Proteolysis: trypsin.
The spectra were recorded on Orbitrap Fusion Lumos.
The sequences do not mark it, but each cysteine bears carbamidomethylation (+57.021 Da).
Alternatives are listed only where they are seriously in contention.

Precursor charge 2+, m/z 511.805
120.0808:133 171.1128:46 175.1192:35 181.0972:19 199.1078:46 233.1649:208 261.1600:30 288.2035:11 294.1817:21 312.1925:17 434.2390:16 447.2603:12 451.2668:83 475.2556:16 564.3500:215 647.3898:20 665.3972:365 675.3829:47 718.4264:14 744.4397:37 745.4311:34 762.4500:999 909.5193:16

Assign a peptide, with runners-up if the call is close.
LFPTLYLR
Posterior probability: 99%

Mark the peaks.
762.4500 = y6 | 665.3972 = y5 | 564.3500 = y4 | 233.1649 = a2 | 120.0808 = immonium F | 451.2668 = y3 | 199.1078 = internal-PT | 171.1128 = internal-PT-CO | 744.4397 = y6-H2O | 175.1192 = y1 | 745.4311 = y6-NH3 | 261.1600 = b2 | 294.1817 = internal-PTL-H2O | 647.3898 = y5-H2O | 181.0972 = internal-PT-H2O | 312.1925 = internal-PTL | 475.2556 = internal-PTLY | 909.5193 = y7 | 434.2390 = y3-NH3 | 288.2035 = y2

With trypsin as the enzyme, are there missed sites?
No missed cleavages.

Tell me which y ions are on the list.
y1, y2, y3, y4, y5, y6 and y7.

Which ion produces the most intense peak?
The annotation at m/z 762.4500 is y6, which stands for the last 6 residues (PTLYLR), charge 1+.

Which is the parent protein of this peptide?
Cytosol aminopeptidase domain-containing protein (g.27273, A0A1B6GLC1, Cuerna arida), residues 403 to 410.